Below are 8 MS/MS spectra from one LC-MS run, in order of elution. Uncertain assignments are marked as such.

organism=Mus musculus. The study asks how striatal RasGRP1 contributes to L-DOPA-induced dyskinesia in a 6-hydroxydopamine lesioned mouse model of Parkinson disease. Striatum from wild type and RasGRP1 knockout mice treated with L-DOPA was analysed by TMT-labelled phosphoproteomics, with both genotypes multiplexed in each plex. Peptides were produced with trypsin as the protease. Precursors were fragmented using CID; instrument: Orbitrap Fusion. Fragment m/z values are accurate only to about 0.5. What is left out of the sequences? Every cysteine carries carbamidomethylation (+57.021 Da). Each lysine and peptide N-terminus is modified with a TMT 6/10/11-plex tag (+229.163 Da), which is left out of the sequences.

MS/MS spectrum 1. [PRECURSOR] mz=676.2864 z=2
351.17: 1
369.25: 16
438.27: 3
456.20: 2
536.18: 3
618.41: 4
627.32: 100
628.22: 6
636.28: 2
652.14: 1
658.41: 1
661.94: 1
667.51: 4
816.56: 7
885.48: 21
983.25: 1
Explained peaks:
351.17 y(3)-H2O+
369.25 y(3)+
438.27 y(4)-H3PO4+
536.18 y(4)+
627.32 prec-H3PO4++
667.51 prec-H2O++
816.56 b(5)+
885.48 b(6)-H3PO4+
983.25 b(6)+
Proposed sequence: SSHCDS(+79.97)PPR (90%)
Precursor mass error: -0.6 ppm

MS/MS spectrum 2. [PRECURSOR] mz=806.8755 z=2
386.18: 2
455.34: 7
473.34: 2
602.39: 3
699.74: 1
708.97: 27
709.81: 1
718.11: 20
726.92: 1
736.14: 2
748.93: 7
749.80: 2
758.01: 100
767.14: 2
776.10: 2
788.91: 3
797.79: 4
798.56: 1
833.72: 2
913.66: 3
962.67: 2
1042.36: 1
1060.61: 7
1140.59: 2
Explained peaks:
455.34 b(2)-H3PO4+
602.39 y(5)+
758.01 prec-H3PO4++
797.79 prec-H2O++
913.66 b(6)-H3PO4+
962.67 y(9)-H3PO4+
1060.61 y(9)+
Proposed sequence: RS(+79.97)PPPS(+79.97)PTTQR (75%)

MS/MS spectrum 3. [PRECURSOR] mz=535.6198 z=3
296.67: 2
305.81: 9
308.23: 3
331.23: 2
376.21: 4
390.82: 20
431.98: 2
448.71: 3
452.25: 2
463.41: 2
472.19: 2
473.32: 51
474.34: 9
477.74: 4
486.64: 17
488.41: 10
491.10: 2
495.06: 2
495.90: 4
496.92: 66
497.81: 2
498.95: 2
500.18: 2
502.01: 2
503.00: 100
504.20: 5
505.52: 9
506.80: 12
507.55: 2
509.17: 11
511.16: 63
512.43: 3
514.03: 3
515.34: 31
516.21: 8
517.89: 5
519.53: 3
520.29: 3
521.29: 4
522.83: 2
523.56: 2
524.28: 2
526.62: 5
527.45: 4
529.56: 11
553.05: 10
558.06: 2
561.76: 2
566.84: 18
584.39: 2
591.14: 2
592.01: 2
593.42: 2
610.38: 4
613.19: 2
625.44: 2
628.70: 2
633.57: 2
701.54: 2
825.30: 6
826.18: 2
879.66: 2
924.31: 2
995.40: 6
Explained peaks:
305.81 y(3)++
376.21 y(1)+
390.82 y(5)++
473.32 y(2)+
474.34 y(2)+ isotope
496.92 y(7)++
503.00 prec-H3PO4+++
515.34 b(3)-H3PO4+
516.21 b(3)-H3PO4+ isotope
517.89 b(8)-H3PO4++
529.56 prec-H2O+++
566.84 b(8)++
610.38 y(3)+
613.19 b(3)+
825.30 b(5)+
826.18 b(5)+ isotope
924.31 b(6)+
995.40 b(7)+
Proposed sequence: TTT(+79.97)PDVAHPK (80%); else TT(+79.97)TPDVAHPK (15%)

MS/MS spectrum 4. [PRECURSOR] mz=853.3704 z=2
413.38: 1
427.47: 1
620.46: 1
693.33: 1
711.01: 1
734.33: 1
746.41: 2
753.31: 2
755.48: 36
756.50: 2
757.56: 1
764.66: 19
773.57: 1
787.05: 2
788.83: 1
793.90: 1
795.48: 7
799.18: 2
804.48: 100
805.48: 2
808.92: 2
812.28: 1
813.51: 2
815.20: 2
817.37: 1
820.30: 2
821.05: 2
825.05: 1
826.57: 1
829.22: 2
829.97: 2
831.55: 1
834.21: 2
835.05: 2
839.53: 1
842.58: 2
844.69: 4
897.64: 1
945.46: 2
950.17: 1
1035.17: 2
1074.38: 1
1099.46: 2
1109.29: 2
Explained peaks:
804.48 prec-H3PO4++
Proposed sequence: GGS(+79.97)SASLHNS(+79.97)LMR (25%); else GGS(+79.97)SAS(+79.97)LHNSLMR (10%); else GGSS(+79.97)ASLHNS(+79.97)LMR (10%); else GGSSAS(+79.97)LHNS(+79.97)LMR (5%)

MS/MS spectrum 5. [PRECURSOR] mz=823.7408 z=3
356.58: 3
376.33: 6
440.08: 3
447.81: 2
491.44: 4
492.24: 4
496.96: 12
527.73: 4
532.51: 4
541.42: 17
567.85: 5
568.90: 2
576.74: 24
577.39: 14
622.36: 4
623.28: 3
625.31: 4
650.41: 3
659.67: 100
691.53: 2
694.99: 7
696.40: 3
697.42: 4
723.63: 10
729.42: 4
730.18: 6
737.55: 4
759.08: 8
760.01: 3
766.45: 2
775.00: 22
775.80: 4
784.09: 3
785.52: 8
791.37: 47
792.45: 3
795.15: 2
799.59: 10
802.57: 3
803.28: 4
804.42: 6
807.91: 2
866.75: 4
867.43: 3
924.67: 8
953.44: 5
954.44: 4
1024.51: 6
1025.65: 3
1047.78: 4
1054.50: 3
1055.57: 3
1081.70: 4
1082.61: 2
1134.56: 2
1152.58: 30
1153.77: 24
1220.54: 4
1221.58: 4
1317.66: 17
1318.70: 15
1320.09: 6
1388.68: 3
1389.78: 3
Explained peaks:
376.33 y(1)+
491.44 y(2)+
492.24 b(7)-H3PO4++
496.96 b(6)-H2O++
527.73 b(8)-H3PO4++
541.42 b(7)++
576.74 b(8)++ or b(9)-H3PO4++
622.36 y(3)+
659.67 y(10)++
694.99 y(11)++
723.63 b(11)++
759.08 b(12)++
791.37 prec-H3PO4+++
799.59 b(5)-H3PO4+
802.57 b(13)++
953.44 y(6)+
954.44 y(6)+ isotope
1024.51 y(7)+
1025.65 y(7)+ isotope
1134.56 b(8)-H2O+
1152.58 b(8)+
1153.77 b(8)+ isotope
1220.54 y(9)+
1221.58 y(9)+ isotope
1317.66 y(10)+
1318.70 y(10)+ isotope
1388.68 y(11)+
Proposed sequence: RQS(+79.97)ESIAAPPVASEDMDK (60%); else RQSES(+79.97)IAAPPVASEDMDK (35%)

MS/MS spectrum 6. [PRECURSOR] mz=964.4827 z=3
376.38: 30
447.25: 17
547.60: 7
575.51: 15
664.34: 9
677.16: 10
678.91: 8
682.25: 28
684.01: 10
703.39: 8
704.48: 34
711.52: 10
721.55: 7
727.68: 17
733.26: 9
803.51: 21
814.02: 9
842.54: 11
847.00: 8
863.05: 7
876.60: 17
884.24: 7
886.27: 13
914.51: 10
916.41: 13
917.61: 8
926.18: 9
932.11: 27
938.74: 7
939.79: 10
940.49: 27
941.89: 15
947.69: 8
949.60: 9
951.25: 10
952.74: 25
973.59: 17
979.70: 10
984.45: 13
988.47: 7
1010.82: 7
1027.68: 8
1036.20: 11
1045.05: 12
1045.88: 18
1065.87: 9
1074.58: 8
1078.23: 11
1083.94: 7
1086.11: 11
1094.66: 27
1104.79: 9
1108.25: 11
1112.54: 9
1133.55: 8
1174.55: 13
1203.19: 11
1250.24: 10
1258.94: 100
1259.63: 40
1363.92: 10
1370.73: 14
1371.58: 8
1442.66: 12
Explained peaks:
376.38 y(1)+
447.25 y(2)+
575.51 y(3)+
704.48 y(4)+
711.52 b(5)-NH3+
721.55 b(12)++
803.51 y(5)+
916.41 y(6)+
932.11 prec-H3PO4+++
939.79 b(18)-H3PO4++
947.69 y(17)-H2O++
951.25 b(17)-H2O++
973.59 y(7)+
979.70 b(18)-H2O++
988.47 b(18)++
1036.20 b(19)-H2O++
1045.05 b(19)++
1045.88 b(20)-H3PO4++
1094.66 b(20)++ or b(8)-NH3+
1104.79 y(8)+
1258.94 b(23)++
1363.92 y(11)+
1370.73 b(11)+
1371.58 b(11)+ isotope
Proposed sequence: QTTAPAT(+79.97)MSTAASGTTMGLVEQAK (20%); else QTT(+79.97)APATMSTAASGTTMGLVEQAK (20%); else QTTAPATMS(+79.97)TAASGTTMGLVEQAK (15%); else QT(+79.97)TAPATMSTAASGTTMGLVEQAK (15%)

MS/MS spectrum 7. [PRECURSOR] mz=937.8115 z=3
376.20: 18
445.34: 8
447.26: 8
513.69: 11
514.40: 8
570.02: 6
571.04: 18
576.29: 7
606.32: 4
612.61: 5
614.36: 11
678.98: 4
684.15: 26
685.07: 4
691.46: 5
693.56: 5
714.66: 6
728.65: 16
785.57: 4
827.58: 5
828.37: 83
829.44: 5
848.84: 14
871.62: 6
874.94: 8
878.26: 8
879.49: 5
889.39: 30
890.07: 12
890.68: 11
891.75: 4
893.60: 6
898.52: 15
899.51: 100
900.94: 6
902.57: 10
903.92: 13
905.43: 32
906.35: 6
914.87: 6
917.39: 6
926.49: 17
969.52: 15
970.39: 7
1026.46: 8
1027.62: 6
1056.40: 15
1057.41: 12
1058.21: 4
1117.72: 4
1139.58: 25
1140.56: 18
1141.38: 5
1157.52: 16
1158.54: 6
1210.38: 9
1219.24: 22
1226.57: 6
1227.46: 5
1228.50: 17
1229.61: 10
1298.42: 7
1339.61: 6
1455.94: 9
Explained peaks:
376.20 y(1)+
445.34 y(6)++
447.26 y(2)+
513.69 b(8)++
576.29 y(3)+
691.46 y(4)+
728.65 b(13)++
828.37 b(15)++
878.26 b(16)++
889.39 y(6)+
893.60 y(15)++
898.52 b(6)+
905.43 prec-H3PO4+++
969.52 b(7)+
970.39 b(7)+ isotope
1026.46 b(8)+
1027.62 b(8)+ isotope
1056.40 y(7)+
1057.41 y(7)+ isotope
1139.58 b(9)+
1140.56 b(9)+ isotope
1157.52 y(8)+
1158.54 y(8)+ isotope
1226.57 b(10)+
1228.50 y(9)+
1229.61 y(9)+ isotope
1339.61 y(10)-NH3+
Proposed sequence: QVQEAIAGISSAAQATS(+79.97)PTDEAK (95%)
Precursor mass error: +0.8 ppm

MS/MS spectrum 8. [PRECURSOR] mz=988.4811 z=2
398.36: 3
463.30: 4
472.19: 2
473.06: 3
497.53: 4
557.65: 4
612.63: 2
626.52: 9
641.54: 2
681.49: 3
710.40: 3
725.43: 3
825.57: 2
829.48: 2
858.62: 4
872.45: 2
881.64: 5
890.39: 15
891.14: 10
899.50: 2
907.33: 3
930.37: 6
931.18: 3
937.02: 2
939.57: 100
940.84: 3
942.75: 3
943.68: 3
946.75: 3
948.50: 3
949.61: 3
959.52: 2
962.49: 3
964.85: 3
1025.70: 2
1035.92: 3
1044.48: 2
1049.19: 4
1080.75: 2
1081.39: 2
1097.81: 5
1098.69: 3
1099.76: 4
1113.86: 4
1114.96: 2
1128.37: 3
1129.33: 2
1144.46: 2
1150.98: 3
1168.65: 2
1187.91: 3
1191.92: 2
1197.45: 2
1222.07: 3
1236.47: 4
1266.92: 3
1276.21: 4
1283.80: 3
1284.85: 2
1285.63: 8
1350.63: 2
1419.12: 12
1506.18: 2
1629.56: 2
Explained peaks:
398.36 b(2)-H3PO4+
463.30 y(2)+
497.53 b(3)-H3PO4+
612.63 b(4)-H3PO4+
626.52 y(3)+
710.40 b(4)+
725.43 y(4)+
872.45 y(5)+
939.57 prec-H3PO4++
1099.76 y(7)+
1168.65 y(8)-H3PO4+
1283.80 y(9)-H3PO4+
1284.85 y(9)-H3PO4+ isotope
1350.63 b(9)+
Proposed sequence: VS(+79.97)VDS(+79.97)NLFVYSK (99%)
Precursor mass error: -1.7 ppm; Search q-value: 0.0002